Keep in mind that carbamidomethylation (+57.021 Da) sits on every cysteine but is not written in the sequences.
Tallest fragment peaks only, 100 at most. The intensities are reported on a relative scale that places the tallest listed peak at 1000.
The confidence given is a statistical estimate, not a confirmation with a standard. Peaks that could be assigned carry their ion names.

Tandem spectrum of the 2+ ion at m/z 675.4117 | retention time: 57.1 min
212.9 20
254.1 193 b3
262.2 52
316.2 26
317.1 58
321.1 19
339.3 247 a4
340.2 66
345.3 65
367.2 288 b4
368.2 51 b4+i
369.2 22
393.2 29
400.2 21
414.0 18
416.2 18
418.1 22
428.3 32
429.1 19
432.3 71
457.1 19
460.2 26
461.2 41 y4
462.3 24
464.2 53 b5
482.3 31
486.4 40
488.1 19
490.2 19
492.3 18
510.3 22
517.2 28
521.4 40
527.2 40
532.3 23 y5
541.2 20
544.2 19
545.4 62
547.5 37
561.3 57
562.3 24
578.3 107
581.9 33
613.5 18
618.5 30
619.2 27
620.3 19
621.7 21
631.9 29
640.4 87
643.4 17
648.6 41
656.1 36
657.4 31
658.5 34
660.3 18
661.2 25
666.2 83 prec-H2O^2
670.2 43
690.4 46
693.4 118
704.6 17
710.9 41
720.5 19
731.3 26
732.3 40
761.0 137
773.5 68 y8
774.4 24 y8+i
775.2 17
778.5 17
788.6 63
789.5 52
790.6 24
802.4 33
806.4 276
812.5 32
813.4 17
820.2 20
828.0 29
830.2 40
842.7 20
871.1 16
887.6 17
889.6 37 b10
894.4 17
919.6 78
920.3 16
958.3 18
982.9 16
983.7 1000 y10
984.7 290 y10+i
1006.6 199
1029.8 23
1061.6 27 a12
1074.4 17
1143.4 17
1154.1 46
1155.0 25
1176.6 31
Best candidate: PVGIPLAAVATVNK
How sure: confident
Next best: nothing close
Modifications: none
Formula: C62H108N16O17
Calculated monoisotopic mass: 1348.8078 Da
Precursor mass error: +0.7 ppm
Explained intensity: 42%
Cleavages seen: 6 of 13
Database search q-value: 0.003
Observed mass: 1348.809 Da
Peptide ends: one end was not made by the enzyme
Stretches of unproven order: P1-G3, A7-V9, T11-K14

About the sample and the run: This one is from Cutibacterium granulosum DSM 20700. Digestion was done with trypsin. Acquisition details: instrument Orbitrap Fusion Lumos, fragmentation CID. Fragments were measured at unit resolution, so match them within 0.5 m/z.